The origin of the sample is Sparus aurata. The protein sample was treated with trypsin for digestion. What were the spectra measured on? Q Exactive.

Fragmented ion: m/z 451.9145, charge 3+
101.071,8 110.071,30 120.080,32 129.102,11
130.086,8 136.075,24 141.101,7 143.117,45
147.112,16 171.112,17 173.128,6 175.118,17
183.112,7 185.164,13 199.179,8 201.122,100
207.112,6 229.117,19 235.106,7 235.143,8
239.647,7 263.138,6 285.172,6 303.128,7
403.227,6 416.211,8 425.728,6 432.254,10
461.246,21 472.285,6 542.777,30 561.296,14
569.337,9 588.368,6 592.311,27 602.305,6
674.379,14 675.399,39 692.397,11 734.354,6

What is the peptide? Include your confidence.
GIVYAVASDRFR
Conf.: near certain
Could also be: none found

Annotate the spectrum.
120.080 (imm(F)) | 136.075 (imm(Y)) | 143.117 (a2) | 171.112 (b2) | 175.118 (y1) | 239.647 (y3^2) | 425.728 (y7^2) | 461.246 (y8^2) | 542.777 (y9^2) | 592.311 (y10^2) | 674.379 (b7) | 734.354 (y6-NH3)

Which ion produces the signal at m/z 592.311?
m/z 592.311 is labelled y10^2, which refers to the last 10 residues (VYAVASDRFR), charge 2+.

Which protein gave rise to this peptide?
Doublecortin domain-containing protein (dcx, A0A671YP67), residues 142 to 153.